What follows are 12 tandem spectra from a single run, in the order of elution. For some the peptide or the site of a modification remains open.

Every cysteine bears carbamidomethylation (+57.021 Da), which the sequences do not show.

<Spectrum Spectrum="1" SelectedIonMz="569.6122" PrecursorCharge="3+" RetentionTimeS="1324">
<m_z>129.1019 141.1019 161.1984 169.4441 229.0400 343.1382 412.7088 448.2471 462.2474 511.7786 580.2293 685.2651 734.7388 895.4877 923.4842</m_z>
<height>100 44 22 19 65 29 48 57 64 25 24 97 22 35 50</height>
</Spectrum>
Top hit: KQRCPPGVVPACHNS
Assignment confidence: 60%
Also possible: none found
Peak annotations: y6++ = 343.1382, b7++ = 412.7088, b8++ = 462.2474, b9++ = 511.7786, internal PACHN = 580.2293, y6+ = 685.2651, a8+ = 895.4877, b8+ = 923.4842

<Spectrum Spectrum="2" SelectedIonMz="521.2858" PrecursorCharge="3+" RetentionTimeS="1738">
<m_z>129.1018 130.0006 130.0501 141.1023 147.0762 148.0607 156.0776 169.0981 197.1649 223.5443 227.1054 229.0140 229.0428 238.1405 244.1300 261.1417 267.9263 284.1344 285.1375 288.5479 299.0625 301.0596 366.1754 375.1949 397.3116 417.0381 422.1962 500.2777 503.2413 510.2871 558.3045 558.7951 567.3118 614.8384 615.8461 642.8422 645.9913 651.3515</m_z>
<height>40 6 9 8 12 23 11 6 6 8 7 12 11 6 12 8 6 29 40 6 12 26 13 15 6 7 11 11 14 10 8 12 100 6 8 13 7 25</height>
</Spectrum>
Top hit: KAIRGHLENNPALE
Assignment confidence: 90%
Also possible: none found
Molecular formula: C67H112N22O21
Mass error: -1.1 ppm
Peak annotations: y1-H2O+ = 130.0501, y1+ = 148.0607, y2+ = 261.1417, b9++ = 510.2871, b10-H2O++ = 558.3045, b10-NH3++ = 558.7951, b10++ = 567.3118, b11++ = 615.8461, b12-NH3++ = 642.8422, b12++ = 651.3515

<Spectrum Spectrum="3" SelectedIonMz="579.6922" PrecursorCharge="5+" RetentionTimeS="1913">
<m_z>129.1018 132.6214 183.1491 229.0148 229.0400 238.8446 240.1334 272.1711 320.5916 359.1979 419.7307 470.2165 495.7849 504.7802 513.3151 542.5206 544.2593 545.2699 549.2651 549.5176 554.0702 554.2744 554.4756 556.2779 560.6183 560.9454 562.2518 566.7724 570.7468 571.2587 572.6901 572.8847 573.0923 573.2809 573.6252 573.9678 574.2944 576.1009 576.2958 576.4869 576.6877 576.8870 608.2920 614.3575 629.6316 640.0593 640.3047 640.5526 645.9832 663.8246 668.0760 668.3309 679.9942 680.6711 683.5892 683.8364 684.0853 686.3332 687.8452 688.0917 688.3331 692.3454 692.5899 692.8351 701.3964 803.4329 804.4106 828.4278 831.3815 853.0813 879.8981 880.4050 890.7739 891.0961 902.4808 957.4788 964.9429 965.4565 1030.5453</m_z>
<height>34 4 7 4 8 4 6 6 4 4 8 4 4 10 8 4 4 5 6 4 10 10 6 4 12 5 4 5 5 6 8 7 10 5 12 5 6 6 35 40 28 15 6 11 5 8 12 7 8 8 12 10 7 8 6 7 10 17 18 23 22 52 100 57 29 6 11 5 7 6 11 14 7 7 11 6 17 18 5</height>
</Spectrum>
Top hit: KPLSERTNSSDSERSPDLGHSTQIPR
Assignment confidence: 90%
Also possible: none found
Molecular formula: C118H196N40O45
Mass error: -1.1 ppm
Peak annotations: y2+ = 272.1711, y7++ = 419.7307, y9-H2O++ = 495.7849, y9++ = 504.7802, y4+ = 513.3151, y25^5 = 554.0702, y25^5 13C = 554.2744, y25^5 13C2 = 554.4756, y15+++ = 560.6183, precursor-H2O^5 = 576.1009, precursor-NH3^5 = 576.2958, b11++ = 608.2920, y5+ = 614.3575, b17+++ = 629.6316, b19+++ = 686.3332, y6+ = 701.3964

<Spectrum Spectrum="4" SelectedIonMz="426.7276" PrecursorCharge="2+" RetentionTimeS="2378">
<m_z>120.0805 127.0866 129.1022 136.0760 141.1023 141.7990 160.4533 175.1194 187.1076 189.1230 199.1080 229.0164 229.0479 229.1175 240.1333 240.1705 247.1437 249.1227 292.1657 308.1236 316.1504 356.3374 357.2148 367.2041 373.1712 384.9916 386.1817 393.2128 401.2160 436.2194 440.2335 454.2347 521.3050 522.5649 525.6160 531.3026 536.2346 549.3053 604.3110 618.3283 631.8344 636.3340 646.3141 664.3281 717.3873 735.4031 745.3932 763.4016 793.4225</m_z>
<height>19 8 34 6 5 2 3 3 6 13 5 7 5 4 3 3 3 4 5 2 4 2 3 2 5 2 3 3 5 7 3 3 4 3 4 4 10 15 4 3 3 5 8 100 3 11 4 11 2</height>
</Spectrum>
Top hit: KYGSLDVA
Assignment confidence: 99%
Also possible: none found
Molecular formula: C38H61N9O13
Mass error: +2.1 ppm
Peak annotations: imm(Y) = 136.0760, y2+ = 189.1230, internal LD = 229.1175, b2+ = 292.1657, internal YGS = 308.1236, internal SLD = 316.1504, internal GSLD = 373.1712, b4+ = 436.2194, a5+ = 521.3050, b5-H2O+ = 531.3026, b5+ = 549.3053, a6+ = 636.3340, b6-H2O+ = 646.3141, b6+ = 664.3281, a7+ = 735.4031, b7-H2O+ = 745.3932, b7+ = 763.4016

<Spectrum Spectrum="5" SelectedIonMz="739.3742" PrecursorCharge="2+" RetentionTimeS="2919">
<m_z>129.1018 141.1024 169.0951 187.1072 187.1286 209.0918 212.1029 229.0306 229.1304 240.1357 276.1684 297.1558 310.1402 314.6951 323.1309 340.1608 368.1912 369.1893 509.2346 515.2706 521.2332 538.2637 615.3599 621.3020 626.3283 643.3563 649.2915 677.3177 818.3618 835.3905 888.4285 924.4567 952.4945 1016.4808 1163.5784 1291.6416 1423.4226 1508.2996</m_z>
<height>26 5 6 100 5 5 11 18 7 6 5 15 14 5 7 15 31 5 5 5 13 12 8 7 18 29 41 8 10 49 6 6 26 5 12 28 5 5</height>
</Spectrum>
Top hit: KFPAAQPPDPNQPA
Assignment confidence: 90%
Also possible: none found
Molecular formula: C67H100N18O20
Mass error: -1.5 ppm
Peak annotations: y2-H2O+ = 169.0951, y2+ = 187.1072, internal PN = 212.1029, internal PAA = 240.1357, b2+ = 276.1684, y3-H2O+ = 297.1558, internal PPD = 310.1402, internal PNQ = 340.1608, internal PAAQ = 368.1912, y5-NH3+ = 509.2346, internal PPDPN = 521.2332, a6+ = 615.3599, b6-NH3+ = 626.3283, b6+ = 643.3563, internal PPDPNQ = 649.2915, y8-NH3+ = 818.3618, y8+ = 835.3905, b9+ = 952.4945, y10-H2O+ = 1016.4808, b11+ = 1163.5784, b12+ = 1291.6416

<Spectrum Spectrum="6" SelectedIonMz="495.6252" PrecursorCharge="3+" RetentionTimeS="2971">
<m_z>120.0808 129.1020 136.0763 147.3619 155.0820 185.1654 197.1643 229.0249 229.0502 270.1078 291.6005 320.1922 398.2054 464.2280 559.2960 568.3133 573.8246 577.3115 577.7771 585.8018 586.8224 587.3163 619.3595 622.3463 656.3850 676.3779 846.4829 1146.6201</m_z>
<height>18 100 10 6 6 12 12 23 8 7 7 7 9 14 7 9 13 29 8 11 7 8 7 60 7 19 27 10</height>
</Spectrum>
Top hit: KLPGDKGLVLMSRA
Assignment confidence: 90%
Also possible: none found
Molecular formula: C65H117N19O18S
Mass error: -0.5 ppm
Peak annotations: internal PG = 155.0820, internal PGD = 270.1078, b6++ = 320.1922, internal PGDK = 398.2054, y4+ = 464.2280, y5-H2O+ = 559.2960, y11++ = 573.8246, y5+ = 577.3115, y12++ = 622.3463, y6+ = 676.3779, y8+ = 846.4829, y11+ = 1146.6201

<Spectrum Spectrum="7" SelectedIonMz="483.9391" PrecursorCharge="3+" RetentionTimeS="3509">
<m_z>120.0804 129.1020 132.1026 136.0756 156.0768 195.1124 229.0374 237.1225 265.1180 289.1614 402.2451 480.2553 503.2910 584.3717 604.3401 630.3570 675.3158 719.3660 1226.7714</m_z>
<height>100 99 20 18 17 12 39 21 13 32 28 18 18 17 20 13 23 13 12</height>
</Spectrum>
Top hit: KVLATAFDTTLGGR
Assignment confidence: 90%
Also possible: none found
Molecular formula: C64H108N18O20
Mass error: -2.2 ppm
Peak annotations: imm(F) = 120.0804, y3+ = 289.1614, y4+ = 402.2451, y5+ = 503.2910, b6+ = 584.3717, y6+ = 604.3401, y7+ = 719.3660

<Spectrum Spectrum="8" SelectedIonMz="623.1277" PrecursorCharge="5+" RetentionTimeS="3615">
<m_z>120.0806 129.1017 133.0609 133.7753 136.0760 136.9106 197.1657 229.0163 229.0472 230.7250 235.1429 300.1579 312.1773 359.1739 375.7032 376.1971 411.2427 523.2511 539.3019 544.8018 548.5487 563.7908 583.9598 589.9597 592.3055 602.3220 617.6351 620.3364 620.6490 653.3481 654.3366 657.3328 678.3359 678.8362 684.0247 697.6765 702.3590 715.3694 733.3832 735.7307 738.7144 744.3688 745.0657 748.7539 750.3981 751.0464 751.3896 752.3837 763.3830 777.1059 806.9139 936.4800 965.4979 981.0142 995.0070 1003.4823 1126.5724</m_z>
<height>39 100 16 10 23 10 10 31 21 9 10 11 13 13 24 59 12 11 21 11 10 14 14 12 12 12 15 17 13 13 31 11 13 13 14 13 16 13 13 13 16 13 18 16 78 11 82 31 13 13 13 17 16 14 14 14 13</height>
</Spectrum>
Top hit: KLATPEDKQDIDKQYVGFATLPNQVHR
Assignment confidence: 90%
Also possible: none found
Molecular formula: C138H219N39O43
Mass error: -4.1 ppm
Peak annotations: imm(F) = 120.0806, imm(Y) = 136.0760, y2+ = 312.1773, y6++ = 375.7032, b10+++ = 376.1971, y3+ = 411.2427, y4+ = 539.3019, b10++ = 563.7908, b11++ = 620.3364, y5+ = 653.3481, y6-NH3+ = 733.3832, y6+ = 750.3981, y13++ = 751.3896, y14-NH3++ = 806.9139, b17++ = 965.4979, b10+ = 1126.5724

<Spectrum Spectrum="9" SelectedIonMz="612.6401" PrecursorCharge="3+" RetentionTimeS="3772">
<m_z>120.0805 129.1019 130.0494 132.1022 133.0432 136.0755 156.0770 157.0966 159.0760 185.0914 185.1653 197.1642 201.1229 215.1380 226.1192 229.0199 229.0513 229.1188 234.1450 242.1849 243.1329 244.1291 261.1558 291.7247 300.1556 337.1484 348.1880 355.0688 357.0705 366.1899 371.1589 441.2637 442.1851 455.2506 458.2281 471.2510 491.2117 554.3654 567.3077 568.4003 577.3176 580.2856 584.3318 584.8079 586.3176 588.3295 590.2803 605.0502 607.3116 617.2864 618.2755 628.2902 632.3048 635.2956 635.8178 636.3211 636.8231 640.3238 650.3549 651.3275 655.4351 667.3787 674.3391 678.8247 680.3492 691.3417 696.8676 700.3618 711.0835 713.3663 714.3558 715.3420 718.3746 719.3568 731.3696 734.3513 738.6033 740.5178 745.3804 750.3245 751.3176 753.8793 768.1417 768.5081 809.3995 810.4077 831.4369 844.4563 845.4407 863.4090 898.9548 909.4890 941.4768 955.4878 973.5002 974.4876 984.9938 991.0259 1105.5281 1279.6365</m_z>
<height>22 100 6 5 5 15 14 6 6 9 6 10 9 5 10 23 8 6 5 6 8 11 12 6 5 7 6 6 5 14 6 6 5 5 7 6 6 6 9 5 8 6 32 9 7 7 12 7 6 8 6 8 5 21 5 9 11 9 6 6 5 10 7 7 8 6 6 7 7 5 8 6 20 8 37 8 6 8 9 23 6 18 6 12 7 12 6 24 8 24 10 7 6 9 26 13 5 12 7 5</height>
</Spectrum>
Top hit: KLDNLM[Oxidation]LELDGTENKS
Assignment confidence: 99%
Also possible: none found
Molecular formula: C76H130N20O30S
Mass error: +0.1 ppm
Peak annotations: y2+ = 234.1450, b2+ = 242.1849, y3+ = 348.1880, b6++ = 366.1899, b4+ = 471.2510, b5-NH3+ = 567.3077, b5+ = 584.3318, y6-H2O+ = 617.2864, y6-NH3+ = 618.2755, y6+ = 635.2956, b6-CH4SO+ = 667.3787, b12++ = 680.3492, b6-H2O+ = 713.3663, b6-NH3+ = 714.3558, b6+ = 731.3696, y7+ = 750.3245, b7+ = 844.4563, y8+ = 863.4090, b8-H2O+ = 955.4878, b8+ = 973.5002, y10+ = 1105.5281

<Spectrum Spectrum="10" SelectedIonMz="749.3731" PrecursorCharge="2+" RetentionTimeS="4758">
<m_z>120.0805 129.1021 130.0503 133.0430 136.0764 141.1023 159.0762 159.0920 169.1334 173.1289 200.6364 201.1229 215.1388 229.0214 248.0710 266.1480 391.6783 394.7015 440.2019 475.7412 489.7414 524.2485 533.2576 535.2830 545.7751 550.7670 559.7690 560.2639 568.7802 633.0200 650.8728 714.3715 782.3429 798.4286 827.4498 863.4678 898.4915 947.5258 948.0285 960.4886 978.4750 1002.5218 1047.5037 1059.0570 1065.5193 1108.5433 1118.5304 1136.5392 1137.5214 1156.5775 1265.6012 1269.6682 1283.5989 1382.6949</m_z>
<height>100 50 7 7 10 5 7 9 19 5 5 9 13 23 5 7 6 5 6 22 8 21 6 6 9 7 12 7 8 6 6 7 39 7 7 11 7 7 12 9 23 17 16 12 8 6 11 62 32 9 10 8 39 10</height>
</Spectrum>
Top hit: KSFTASCPVSAFVP
Assignment confidence: 99%
Also possible: none found
Molecular formula: C68H104N16O20S
Mass error: -1.1 ppm
Peak annotations: imm(F) = 120.0805, imm(C(cam)) = 133.0430, internal AS = 159.0762, y2+ = 215.1388, internal SC = 248.0710, b7++ = 391.6783, b8++ = 440.2019, b9++ = 489.7414, b10-H2O++ = 524.2485, b10++ = 533.2576, b5+ = 535.2830, b11-H2O++ = 559.7690, b11-NH3++ = 560.2639, b11++ = 568.7802, b7+ = 782.3429, b9+ = 978.4750, b10-H2O+ = 1047.5037, b10+ = 1065.5193, a11+ = 1108.5433, b11-H2O+ = 1118.5304, b11+ = 1136.5392, b12-H2O+ = 1265.6012, b12+ = 1283.5989, b13+ = 1382.6949

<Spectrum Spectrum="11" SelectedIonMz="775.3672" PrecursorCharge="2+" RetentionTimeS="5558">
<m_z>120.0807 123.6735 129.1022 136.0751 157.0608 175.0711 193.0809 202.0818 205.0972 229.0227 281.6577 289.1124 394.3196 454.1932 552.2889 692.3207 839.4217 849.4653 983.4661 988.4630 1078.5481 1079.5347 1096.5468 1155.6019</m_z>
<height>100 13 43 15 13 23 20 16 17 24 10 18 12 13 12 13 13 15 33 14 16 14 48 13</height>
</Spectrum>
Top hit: KNSQSFFSGLFGGSS
Assignment confidence: 60%
Also possible: none found
Peak annotations: imm(F) = 120.0807, y2-H2O+ = 175.0711, y2+ = 193.0809, internal NS = 202.0818, internal FG = 205.0972, y4-H2O+ = 289.1124, y5+ = 454.1932, b9+ = 983.4661, b10-H2O+ = 1078.5481, b10-NH3+ = 1079.5347, b10+ = 1096.5468

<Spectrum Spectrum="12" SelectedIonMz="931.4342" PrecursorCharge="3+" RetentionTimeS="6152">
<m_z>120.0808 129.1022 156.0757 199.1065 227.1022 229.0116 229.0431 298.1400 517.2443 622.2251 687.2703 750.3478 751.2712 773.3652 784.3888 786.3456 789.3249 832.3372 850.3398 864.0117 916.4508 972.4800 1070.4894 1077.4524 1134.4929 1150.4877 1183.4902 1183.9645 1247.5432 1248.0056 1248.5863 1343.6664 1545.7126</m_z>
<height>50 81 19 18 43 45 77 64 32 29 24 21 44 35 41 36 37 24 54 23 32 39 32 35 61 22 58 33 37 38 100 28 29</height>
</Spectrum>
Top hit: KICDPGLTSFEPEALGNLVEGM[Oxidation]DFH
Assignment confidence: 90%
Also possible: none found
Molecular formula: C122H186N30O41S2
Mass error: -0.9 ppm
Peak annotations: imm(F) = 120.0808, y1+ = 156.0757, internal EP-CO = 199.1065, internal EP = 227.1022, internal PEA = 298.1400, b4+ = 517.2443, y5+ = 622.2251, y6-CH4SO+ = 687.2703, y6+ = 751.2712, b14++ = 773.3652, b7+ = 784.3888, y7-H2O+ = 832.3372, y7+ = 850.3398, b9+ = 972.4800, y10-CH4SO+ = 1070.4894, y9+ = 1077.4524, y10+ = 1134.4929, b11+ = 1248.5863, b14+ = 1545.7126

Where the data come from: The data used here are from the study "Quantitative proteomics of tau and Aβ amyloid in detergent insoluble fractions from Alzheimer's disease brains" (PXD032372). Taxonomy: Homo sapiens. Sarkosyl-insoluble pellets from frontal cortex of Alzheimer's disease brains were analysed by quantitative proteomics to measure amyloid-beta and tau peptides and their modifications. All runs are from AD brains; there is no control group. Experimental condition: material: frontal cortex; clinical group: Alzheimer's disease. Proteolysis: Lys-N. MS/MS on Orbitrap Eclipse, fragmentation by HCD.